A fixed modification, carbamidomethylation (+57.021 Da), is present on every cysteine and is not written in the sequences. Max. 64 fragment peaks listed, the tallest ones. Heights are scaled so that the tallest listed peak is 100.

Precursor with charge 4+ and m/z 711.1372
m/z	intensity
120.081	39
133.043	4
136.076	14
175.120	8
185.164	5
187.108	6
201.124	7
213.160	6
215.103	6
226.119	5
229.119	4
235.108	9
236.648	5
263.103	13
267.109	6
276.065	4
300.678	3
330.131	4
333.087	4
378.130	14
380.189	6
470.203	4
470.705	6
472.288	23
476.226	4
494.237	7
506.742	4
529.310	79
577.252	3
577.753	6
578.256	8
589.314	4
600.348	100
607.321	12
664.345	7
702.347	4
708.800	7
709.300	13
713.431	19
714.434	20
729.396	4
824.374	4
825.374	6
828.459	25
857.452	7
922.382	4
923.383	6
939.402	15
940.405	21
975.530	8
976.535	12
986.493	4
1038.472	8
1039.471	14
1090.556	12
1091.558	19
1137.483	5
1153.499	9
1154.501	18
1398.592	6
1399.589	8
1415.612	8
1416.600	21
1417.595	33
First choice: IVIFQSKPEIQYAPQLEQEPTNLR, 0.90
Elemental formula: C129H205N33O39; Precursor mass error: +4.4 ppm; Explained intensity: 25%; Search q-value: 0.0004; Source protein: Transmembrane protein 59 (Tmem59, Q9QY73); Location: 177-200; Order not fixed by the main ion series: I1-V2, I3-L16, P20-L23
Peak identities:
  175.120 y1 +R
  600.348 y5
  300.678 y5++
  729.396 y6 +E
  857.452 y7 +Q
  986.493 y8 +E
  213.160 b2 +IV
  185.164 a2
  702.347 int. PEIQYA
  120.081 imm F
  136.076 imm Y
Looks chimeric with: EHINLGCDVDFDIAGPSIR/3 at m/z 710.01, with b2 267.109, y4 472.288, b4 494.237, y5 529.310, b5 607.321, b6 664.345, y7 713.431, b7 824.374, y8 828.459, b8 939.402, y9 975.530, b9 1038.472, y10 1090.556, b10 1153.499

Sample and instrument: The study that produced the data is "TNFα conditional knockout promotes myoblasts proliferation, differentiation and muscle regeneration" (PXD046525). The sample was taken from Mus musculus. Sample conditions: material: primary myoblasts; genotype: floxed control (Tnf flox); time: 2 days differentiation; extract: cytoplasmic protein fraction. Digestion of the proteins employed trypsin. MS/MS on Orbitrap Exploris 480, fragmentation by HCD.